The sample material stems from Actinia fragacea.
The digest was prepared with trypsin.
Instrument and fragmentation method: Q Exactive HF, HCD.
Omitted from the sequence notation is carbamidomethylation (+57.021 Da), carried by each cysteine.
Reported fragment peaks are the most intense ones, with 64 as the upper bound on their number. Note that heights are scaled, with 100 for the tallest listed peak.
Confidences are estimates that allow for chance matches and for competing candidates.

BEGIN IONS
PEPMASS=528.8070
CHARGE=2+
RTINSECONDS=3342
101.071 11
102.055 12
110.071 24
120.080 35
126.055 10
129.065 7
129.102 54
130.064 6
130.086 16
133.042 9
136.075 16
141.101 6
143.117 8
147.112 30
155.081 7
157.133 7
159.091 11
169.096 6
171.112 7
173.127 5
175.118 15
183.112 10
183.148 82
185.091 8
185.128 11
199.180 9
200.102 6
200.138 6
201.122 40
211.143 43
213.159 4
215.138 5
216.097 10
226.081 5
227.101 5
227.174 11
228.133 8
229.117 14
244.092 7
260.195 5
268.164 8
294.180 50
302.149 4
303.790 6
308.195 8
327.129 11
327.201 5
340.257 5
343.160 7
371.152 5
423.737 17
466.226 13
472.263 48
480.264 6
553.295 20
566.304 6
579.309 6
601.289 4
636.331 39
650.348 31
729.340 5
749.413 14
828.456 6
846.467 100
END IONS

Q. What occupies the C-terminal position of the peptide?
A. Lysine, written K.

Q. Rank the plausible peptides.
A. {"LPPIGLGDFK": 0.99}

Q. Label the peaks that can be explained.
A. 846.467 is y8 | 183.148 is a2 | 129.102 is y1-H2O | 294.180 is y2 | 472.263 is y9++ | 211.143 is b2 | 636.331 is y6 | 120.080 is F immonium | 147.112 is y1 | 553.295 is int(PIGLGD) | 423.737 is y8++ | 130.086 is y1-NH3 | 749.413 is y7 | 466.226 is y4 | 308.195 is b3 | 143.117 is int(IG-CO) | 228.133 is int(GLG) | 268.164 is int(PIG) | 343.160 is int(GLGD) | 171.112 is int(IG) | 828.456 is y8-H2O | 579.309 is y5

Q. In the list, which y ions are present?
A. y1, y2, y4, y5, y6, y7, y8 and y9.

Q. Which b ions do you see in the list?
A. b2 and b3.

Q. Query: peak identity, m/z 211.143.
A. The identity of the m/z 211.143 peak is b2: the first 2 residues (LP), charge 1+.